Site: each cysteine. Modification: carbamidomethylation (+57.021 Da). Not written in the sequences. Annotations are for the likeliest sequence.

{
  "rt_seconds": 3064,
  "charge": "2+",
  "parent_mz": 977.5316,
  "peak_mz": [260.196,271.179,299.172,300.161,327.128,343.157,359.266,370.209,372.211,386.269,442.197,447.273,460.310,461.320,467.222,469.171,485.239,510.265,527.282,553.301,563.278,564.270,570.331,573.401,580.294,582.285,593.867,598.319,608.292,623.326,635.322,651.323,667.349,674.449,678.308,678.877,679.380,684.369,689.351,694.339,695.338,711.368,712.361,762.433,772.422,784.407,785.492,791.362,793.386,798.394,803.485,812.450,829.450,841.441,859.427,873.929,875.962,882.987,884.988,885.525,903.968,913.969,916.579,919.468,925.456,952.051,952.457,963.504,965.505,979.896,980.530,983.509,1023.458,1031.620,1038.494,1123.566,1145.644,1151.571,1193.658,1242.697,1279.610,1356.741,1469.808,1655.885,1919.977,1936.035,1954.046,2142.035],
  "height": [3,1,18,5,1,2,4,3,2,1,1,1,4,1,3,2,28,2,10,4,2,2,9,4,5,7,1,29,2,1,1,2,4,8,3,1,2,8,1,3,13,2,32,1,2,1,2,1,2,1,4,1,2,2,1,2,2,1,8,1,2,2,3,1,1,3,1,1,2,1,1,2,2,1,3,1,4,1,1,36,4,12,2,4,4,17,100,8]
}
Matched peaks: 260.20 y(2) | 359.27 y(3) | 460.31 y(4) | 573.40 y(5) | 674.45 y(6) | 803.49 y(7) | 916.58 y(8) | 1145.64 y(10) | 1242.70 y(11) | 1356.74 y(12) | 678.88 y(12)^2 | 1469.81 y(13) | 1655.89 y(15) | 884.99 y(16)^2 | 299.17 b(3) | 370.21 b(4) | 485.24 b(5) | 598.32 b(6) | 712.36 b(7) | 1038.49 b(10) | 1151.57 b(11) | 785.49 y(7)-H2O | 784.41 y(14)-NH3^2 | 467.22 b(5)-H2O | 694.34 b(7)-H2O | 695.34 b(7)-NH3 | 271.18 a(3) | 684.37 a(7) | 1954.05 p | 327.13 int. PND
Candidates, best first:
#1 NAIADLNPNDIETLTVLK	very high, 99%
Modifications: none
Theoretical neutral mass: 1953.0419 Da
Backbone bonds with an ion: 14 of 17
Protein: TonB-linked outer membrane protein, SusC/RagA family (SAMN05444388_11434, A0A1M5UKU0)
Stretches of unproven order: N1-A2, N9-D10, L17-K18

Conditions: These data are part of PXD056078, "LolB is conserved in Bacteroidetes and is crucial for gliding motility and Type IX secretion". The specimen is from Flavobacterium johnsoniae. The proteins were cleaved with trypsin. Instrument: timsTOF Pro.